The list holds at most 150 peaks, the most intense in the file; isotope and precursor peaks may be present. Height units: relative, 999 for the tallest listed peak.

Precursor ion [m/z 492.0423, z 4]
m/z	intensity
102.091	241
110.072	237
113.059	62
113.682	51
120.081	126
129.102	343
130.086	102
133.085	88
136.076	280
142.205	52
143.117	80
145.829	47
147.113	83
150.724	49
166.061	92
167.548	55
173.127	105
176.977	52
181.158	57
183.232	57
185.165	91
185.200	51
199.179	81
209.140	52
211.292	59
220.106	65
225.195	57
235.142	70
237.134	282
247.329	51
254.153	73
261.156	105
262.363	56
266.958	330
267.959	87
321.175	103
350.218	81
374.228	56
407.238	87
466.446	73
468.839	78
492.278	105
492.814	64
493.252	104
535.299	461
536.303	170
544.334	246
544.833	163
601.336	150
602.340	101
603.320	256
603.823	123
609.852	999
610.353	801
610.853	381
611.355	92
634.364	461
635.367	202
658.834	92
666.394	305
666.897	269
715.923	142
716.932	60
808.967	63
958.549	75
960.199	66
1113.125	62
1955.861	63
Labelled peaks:
147.113: y_1
261.156: y_2
544.334: y_9++
609.852: y_10++
666.394: y_11++
715.923: y_12++
237.134: b_2
350.218: b_3
407.238: b_4
535.299: b_5
634.364: b_6
374.228: b_7++
129.102: y_1-H2O
130.086: y_1-NH3
601.336: y_10-NH3++
209.140: a_2
110.072: imm. H
536.303: b_5 13C
544.833: y_9++ 13C
610.353: y_10++ 13C
610.853: y_10++ 13C2
611.355: y_10++ 13C3
635.367: b_6 13C
666.897: y_11++ 13C
Peptide matches:
- VHIGQVIMSIRTKLQNK	99%
Formula: C86H153N27O23S; Calculated monoisotopic mass: 1964.1353 Da; Backbone bonds with an ion: 9 of 16; Protein match: Large ribosomal subunit protein uL16 (RPL10, P27635); Residues: 129-145

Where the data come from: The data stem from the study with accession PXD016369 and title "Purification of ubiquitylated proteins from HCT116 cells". Species of origin: Homo sapiens. Conditions of this sample: strain: HCT116; material: cells; health: colon carcinoma; treatment: untreated; dose: 0 M; time: 0 min; extract: di-Gly peptide enrichment of TUBE-captured ubiquitylated proteins. Proteins were cut into peptides with trypsin. The experiment used Q Exactive as its mass spectrometer.